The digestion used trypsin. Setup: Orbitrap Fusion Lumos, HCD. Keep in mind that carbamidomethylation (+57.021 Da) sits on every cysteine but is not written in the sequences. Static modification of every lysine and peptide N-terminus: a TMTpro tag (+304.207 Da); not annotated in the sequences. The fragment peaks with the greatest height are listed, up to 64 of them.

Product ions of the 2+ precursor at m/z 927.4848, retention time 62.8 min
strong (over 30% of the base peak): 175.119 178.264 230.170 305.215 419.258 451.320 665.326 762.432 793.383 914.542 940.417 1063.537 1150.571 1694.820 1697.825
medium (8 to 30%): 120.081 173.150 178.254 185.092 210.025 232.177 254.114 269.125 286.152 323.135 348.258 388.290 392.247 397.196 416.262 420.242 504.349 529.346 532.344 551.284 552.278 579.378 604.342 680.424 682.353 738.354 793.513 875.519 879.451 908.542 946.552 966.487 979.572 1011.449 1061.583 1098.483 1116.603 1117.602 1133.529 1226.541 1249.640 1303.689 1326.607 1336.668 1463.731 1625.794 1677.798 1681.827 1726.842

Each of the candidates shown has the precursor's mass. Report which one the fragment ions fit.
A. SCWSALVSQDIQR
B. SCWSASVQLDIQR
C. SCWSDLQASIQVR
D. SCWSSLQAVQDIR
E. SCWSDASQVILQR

Option E, SCWSDASQVILQR. The matched b and y ions number 6 for A, 6 for B, 7 for C, 5 for D and 12 for E.

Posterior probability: 99%
Assigned peaks:
175.12 y(1)
416.26 y(3)
529.35 y(4)
914.54 y(8)
1116.60 y(10)
392.25 b(1)
552.28 b(2)
738.35 b(3)
940.42 b(5)
1011.45 b(6)
1098.48 b(7)
1226.54 b(8)
286.15 y(2)-NH3
305.22 cleaved tag